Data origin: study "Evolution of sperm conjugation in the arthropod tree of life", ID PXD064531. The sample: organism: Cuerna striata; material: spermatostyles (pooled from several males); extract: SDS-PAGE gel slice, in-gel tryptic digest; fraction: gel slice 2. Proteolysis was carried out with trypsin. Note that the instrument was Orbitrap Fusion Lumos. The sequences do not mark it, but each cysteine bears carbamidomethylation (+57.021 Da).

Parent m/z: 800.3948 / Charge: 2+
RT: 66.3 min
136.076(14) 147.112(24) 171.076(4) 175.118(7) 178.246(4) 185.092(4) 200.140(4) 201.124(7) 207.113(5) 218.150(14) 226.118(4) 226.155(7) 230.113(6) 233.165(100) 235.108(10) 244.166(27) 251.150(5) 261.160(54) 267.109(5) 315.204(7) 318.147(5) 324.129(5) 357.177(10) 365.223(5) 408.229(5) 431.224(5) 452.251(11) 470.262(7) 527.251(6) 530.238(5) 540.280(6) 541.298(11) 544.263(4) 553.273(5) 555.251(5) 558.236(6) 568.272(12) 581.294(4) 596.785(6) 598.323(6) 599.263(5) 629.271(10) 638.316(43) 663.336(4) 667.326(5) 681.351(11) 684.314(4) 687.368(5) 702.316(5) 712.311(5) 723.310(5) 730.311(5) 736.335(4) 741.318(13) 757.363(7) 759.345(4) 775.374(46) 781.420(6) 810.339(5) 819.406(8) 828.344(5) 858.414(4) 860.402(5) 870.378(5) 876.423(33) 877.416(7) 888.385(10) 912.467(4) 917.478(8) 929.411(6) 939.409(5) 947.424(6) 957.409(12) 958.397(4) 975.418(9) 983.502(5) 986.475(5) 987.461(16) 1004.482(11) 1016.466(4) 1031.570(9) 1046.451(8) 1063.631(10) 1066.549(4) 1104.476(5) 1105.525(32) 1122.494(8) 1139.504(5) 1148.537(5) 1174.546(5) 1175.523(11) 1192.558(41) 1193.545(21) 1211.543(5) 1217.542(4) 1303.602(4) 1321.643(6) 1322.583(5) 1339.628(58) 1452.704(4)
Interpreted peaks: 147.112 y(1) +K | 218.150 y(2) +A | 452.251 y(4) +SF | 581.294 y(5) +E | 638.316 y(6) +G | 775.374 y(7) +H | 876.423 y(8) +T | 1004.482 y(9) +Q | 1105.525 y(10) +T | 553.273 y(10)^2 | 1192.558 y(11) +S | 596.785 y(11)^2 | 1339.628 y(12) +F | 1452.704 y(13) +L | 261.160 b(2) +FL | 408.229 b(3) +F | 1148.537 b(10) | 200.140 y(2)-H2O | 201.124 y(2)-NH3 | 757.363 y(7)-H2O | 858.414 y(8)-H2O | 986.475 y(9)-H2O | 987.461 y(9)-NH3 | 544.263 y(10)-H2O^2 | 1174.546 y(11)-H2O | 1175.523 y(11)-NH3 | 233.165 a(2) | 207.113 FS-CO internal | 230.113 TQ internal | 235.108 FS internal | 324.129 HGE internal
First choice: FLFSTQTHGESFAK
How sure: 0.99
Mods: none
Cleavages seen: 12 of 13
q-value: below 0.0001
Neutral mass: 1598.775 Da
Order not fixed by the main ion series: S11-F12